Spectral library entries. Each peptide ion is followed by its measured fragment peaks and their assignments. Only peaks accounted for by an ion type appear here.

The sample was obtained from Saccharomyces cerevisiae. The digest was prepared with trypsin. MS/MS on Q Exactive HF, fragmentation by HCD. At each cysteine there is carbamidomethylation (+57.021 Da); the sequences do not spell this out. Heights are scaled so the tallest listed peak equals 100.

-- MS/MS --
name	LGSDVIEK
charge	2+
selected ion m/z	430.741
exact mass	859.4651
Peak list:
102.055 56 "Imm-E"
129.102 18 "y1-H2O"
130.086 9 "y1-NH3"
143.118 18 "a2"
147.113 22 "y1"
171.113 30 "b2"
240.134 8 "b3-H2O"
242.077 8 "internal-GSD-H2O"
258.145 29 "b3"
260.088 17 "internal-GSD"
276.155 37 "y2"
355.164 4 "b4-H2O"
359.156 38 "internal-GSDV"
365.194 4 "y7-H2O++"
373.172 3 "b4"
389.239 30 "y3"
415.219 7 "internal-SDVI"
444.245 10 "a5"
454.227 6 "b5-H2O"
472.241 13 "b5"
488.309 18 "y4"
603.336 8 "y5"
690.367 30 "y6"
729.377 17 "y7-H2O"
747.389 100 "y7"
Posterior probability: 0.99